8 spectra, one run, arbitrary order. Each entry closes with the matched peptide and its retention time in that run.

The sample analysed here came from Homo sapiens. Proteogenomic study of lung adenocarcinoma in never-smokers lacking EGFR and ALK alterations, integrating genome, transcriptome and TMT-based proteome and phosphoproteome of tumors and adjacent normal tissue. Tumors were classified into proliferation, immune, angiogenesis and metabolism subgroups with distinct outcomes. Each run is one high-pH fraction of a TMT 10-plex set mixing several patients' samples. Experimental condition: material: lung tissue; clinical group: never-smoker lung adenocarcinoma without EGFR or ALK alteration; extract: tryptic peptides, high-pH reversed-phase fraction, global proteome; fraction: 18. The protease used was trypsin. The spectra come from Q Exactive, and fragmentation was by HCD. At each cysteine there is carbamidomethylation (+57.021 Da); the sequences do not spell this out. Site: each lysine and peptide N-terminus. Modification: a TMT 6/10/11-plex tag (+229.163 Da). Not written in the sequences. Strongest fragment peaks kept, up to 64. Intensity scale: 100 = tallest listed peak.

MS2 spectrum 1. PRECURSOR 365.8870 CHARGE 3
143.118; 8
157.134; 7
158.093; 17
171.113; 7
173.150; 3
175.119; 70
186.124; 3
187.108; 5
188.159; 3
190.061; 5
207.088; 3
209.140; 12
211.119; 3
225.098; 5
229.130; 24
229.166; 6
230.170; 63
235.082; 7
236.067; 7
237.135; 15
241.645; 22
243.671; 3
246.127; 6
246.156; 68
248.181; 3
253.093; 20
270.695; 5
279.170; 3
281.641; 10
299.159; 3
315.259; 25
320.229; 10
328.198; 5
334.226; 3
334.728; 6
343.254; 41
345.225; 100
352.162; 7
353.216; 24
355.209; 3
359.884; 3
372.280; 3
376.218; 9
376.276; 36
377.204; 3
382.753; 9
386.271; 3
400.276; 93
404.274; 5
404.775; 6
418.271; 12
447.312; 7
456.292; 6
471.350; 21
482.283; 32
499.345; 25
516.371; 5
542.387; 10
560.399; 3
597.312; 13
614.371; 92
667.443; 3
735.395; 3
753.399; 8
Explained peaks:
175.12 y1 +R
246.16 y2 +A
345.23 y3 +V
482.28 y4 +H
241.65 y4^2+
597.31 y5 +D
299.16 y5^2+
753.40 y7 +GV
377.20 y7^2+
343.25 b1 +I
400.28 b2 +G
499.35 b3 +V
614.37 b4 +D
376.22 b5^2+ +H
158.09 y1-NH3
229.13 y2-NH3
328.20 y3-NH3
735.40 y7-H2O
315.26 a1
372.28 a2
471.35 a3
359.88 parent-H2O^3+
143.12 int. VA-CO
171.11 int. VA
209.14 int. HV-CO
225.10 int. DH-CO
237.14 int. HV
253.09 int. DH
352.16 int. VDH
230.17 tag ion
Proposed peptide: IGVDHVAR (0.99)
RT: 91.2 min

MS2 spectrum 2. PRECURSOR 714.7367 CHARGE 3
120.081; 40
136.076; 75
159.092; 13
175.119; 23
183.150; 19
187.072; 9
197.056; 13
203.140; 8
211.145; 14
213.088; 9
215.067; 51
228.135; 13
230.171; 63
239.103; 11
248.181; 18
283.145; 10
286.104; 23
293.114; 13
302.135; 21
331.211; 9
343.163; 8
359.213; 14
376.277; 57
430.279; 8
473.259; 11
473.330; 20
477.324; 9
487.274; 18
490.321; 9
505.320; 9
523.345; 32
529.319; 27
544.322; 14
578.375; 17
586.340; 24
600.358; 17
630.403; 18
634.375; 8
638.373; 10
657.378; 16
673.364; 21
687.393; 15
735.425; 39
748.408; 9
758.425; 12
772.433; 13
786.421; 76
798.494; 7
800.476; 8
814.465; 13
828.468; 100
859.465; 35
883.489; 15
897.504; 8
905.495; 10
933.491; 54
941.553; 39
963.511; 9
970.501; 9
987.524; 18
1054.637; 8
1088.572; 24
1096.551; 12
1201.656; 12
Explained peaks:
175.12 y1 +R
331.21 y3 +GV
430.28 y4 +V
544.32 y5 +N
673.36 y6 +E
772.43 y7 +V
859.47 y8 +S
987.52 y9 +Q
1088.57 y10 +T
1201.66 y11 +L
359.21 b1 +E
473.26 b2 +N
586.34 b3 +L
828.47 b5 +EL
941.55 b6 +I
1054.64 b7 +L
970.50 y9-NH3
883.49 y16-H2O^2+
800.48 a5
343.16 int. VEN
230.17 tag ion
Proposed peptide: ENLELILTQSVENVGVR (0.99)
RT: 174.5 min

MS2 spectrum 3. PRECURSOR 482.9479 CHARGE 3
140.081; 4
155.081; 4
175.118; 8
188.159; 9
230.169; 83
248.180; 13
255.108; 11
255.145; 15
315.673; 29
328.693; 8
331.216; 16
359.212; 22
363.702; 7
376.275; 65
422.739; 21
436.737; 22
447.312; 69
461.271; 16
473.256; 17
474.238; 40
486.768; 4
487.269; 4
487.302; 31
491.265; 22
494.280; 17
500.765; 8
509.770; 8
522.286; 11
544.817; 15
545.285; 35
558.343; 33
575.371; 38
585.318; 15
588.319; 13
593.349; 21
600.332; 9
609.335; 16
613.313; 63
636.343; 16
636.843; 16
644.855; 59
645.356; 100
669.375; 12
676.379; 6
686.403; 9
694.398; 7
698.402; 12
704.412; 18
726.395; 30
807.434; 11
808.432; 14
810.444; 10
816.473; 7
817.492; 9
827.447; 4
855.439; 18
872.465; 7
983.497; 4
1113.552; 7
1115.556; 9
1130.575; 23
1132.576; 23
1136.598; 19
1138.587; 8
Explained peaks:
376.28 y1 +K
447.31 y2 +A
575.37 y3 +Q
704.41 y4 +E
817.49 y5 +L
487.30 y6^2+ +R
544.82 y7^2+ +D
359.21 b1 +E
474.24 b2 +D
315.67 b3^2+ +R
872.47 b5 +LE
436.74 b5^2+
500.77 b6^2+ +Q
558.34 y3-NH3
686.40 y4-H2O
613.31 b3-NH3
726.40 b4-NH3
363.70 b4-NH3^2+
855.44 b5-NH3
983.50 b6-NH3
331.22 a1
230.17 tag ion
Proposed peptide: EDRLEQAK (0.99)
RT: 93.2 min

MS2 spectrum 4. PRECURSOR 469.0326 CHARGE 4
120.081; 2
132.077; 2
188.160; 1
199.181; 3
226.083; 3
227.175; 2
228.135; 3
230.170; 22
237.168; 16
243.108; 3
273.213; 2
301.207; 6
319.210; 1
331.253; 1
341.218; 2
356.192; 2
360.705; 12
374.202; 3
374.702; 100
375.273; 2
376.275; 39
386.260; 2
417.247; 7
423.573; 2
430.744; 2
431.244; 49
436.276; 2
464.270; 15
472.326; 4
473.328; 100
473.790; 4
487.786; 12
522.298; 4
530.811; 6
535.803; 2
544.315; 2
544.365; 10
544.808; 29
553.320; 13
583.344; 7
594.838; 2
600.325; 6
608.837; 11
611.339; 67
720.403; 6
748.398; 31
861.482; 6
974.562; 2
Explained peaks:
376.28 y1 +K
473.33 y2 +P
237.17 y2^2+
544.37 y3 +A
301.21 b1 +A
464.27 b2 +Y
611.34 b3 +F
748.40 b4 +H
374.70 b4^2+
861.48 b5 +L
431.24 b5^2+
974.56 b6 +L
487.79 b6^2+
544.81 b7^2+ +N
608.84 b8^2+ +Q
535.80 b7-H2O^2+
600.33 b8-NH3^2+
273.21 a1
436.28 a2
583.34 a3
720.40 a4
199.18 int. LL-CO
227.18 int. LL
228.14 int. LN
243.11 int. NQ
341.22 int. LLN
356.19 int. LNQ
120.08 imm. F
230.17 tag ion
Proposed peptide: AYFHLLNQIAPK (0.99)
RT: 156.0 min

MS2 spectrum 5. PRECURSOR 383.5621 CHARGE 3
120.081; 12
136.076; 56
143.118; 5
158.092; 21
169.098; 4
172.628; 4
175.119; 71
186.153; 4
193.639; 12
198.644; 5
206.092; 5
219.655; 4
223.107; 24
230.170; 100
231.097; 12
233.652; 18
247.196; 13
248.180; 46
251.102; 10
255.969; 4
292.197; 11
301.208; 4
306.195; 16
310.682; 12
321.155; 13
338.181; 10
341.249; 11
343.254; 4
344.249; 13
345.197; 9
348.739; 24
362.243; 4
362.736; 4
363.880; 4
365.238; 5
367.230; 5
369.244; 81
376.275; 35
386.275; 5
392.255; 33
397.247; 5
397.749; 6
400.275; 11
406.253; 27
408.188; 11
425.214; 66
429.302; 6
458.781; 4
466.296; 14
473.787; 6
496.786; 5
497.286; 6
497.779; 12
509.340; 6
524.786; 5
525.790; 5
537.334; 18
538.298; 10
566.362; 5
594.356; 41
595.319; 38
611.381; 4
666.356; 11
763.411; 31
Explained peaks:
175.12 y1 +R
338.18 y2 +Y
425.21 y3 +S
538.30 y4 +I
595.32 y5 +G
666.36 y6 +A
763.41 y7 +P
386.28 b1 +R
193.64 b1^2+
611.38 b4 +PAG
306.20 b4^2+
362.74 b5^2+ +I
406.25 b6^2+ +S
158.09 y1-NH3
321.16 y2-NH3
408.19 y3-NH3
466.30 b2-NH3
233.65 b2-NH3^2+
537.33 b3-NH3
594.36 b4-NH3
397.25 b6-H2O^2+
169.10 int. PA
223.11 int. SY-CO
251.10 int. SY
136.08 imm. Y
230.17 tag ion
Proposed peptide: RPAGISYR (0.99)
RT: 84.4 min

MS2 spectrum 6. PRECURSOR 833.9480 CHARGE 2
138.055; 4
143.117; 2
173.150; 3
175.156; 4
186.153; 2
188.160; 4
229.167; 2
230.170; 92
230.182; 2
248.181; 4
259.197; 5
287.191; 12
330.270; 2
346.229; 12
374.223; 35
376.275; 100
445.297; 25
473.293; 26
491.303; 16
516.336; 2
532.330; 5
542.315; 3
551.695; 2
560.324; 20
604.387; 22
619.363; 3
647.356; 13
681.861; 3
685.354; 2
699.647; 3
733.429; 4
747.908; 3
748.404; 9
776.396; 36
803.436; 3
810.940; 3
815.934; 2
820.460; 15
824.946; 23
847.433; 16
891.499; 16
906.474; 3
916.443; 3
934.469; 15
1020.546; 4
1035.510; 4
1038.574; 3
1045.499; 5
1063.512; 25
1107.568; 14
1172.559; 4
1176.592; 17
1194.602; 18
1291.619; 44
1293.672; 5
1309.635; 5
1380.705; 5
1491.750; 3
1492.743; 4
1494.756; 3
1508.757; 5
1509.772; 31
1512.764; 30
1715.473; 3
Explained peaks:
376.28 y1 +K
491.30 y2 +D
604.39 y3 +L
733.43 y4 +E
820.46 y5 +S
891.50 y6 +A
1020.55 y7 +E
1107.57 y8 +S
1194.60 y9 +S
1293.67 y10 +V
1380.71 y11 +S
287.19 b1 +G
374.22 b2 +S
473.29 b3 +V
560.32 b4 +S
647.36 b5 +S
776.40 b6 +E
847.43 b7 +A
934.47 b8 +S
1063.51 b9 +E
1176.59 b10 +L
1291.62 b11 +D
803.44 y5-NH3
542.32 b4-H2O
1045.50 b9-H2O
259.20 a1
346.23 a2
445.30 a3
532.33 a4
619.36 a5
748.40 a6
906.47 a8
1035.51 a9
824.95 parent-H2O^2+
230.17 tag ion
Proposed peptide: GSVSSEASELDK (0.99)
RT: 118.3 min

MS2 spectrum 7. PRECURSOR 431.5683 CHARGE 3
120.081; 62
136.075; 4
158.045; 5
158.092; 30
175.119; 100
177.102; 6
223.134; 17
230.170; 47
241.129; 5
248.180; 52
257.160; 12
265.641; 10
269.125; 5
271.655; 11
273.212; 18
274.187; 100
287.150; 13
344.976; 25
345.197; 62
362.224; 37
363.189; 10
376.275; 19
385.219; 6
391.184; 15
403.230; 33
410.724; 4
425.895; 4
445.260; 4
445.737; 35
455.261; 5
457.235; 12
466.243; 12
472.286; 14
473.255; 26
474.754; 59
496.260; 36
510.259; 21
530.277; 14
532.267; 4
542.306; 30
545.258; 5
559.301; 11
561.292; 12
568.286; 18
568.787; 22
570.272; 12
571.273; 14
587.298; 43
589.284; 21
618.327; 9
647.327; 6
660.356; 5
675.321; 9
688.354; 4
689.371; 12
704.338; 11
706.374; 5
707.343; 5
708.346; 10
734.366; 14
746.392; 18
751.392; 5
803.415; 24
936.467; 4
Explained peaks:
175.12 y1 +R
274.19 y2 +V
403.23 y3 +E
410.72 y7^2+
474.75 y8^2+ +Q
345.20 b1 +D
473.26 b2 +Q
530.28 b3 +G
587.30 b4 +G
734.37 b5 +F
445.74 b6^2+ +R
510.26 b7^2+ +E
158.09 y1-NH3
257.16 y2-NH3
385.22 y3-H2O
542.31 y4-NH3
271.66 y4-NH3^2+
689.37 y5-NH3
746.39 y6-NH3
803.42 y7-NH3
466.24 y8-NH3^2+
570.27 b4-NH3
445.26 a2
559.30 a4
706.37 a5
425.90 parent-NH3^3+
120.08 imm. F
230.17 tag ion
Proposed peptide: DQGGFREVR (0.99)
RT: 85.0 min

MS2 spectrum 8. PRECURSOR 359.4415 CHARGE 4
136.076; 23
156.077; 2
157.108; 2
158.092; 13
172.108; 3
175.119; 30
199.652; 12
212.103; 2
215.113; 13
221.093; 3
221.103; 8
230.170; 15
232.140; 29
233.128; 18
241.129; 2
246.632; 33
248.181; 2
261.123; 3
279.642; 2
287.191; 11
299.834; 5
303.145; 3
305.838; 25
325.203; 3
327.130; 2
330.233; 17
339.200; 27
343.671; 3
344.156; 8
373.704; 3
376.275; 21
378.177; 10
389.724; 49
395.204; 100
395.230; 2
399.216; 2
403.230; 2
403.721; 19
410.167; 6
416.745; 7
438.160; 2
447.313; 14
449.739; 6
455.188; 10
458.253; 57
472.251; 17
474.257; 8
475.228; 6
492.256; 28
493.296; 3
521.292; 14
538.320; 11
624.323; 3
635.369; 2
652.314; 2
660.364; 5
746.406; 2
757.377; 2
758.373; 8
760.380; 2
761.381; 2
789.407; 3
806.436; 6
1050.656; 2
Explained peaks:
175.12 y1 +R
232.14 y2 +G
395.20 y3 +Y
492.26 y4 +P
246.63 y4^2+
287.19 b1 +G
521.29 b3 +AY
339.20 b4^2+ +R
806.44 b5 +E
403.72 b5^2+
472.25 b6^2+ +H
157.11 y1-H2O
158.09 y1-NH3
215.11 y2-NH3
378.18 y3-NH3
475.23 y4-NH3
660.36 b4-NH3
789.41 b5-NH3
330.23 a2
493.30 a3
221.09 int. YG
233.13 int. PY-CO
261.12 int. PY
136.08 imm. Y
230.17 tag ion
Proposed peptide: GAYREHPYGR (0.99)
RT: 68.1 min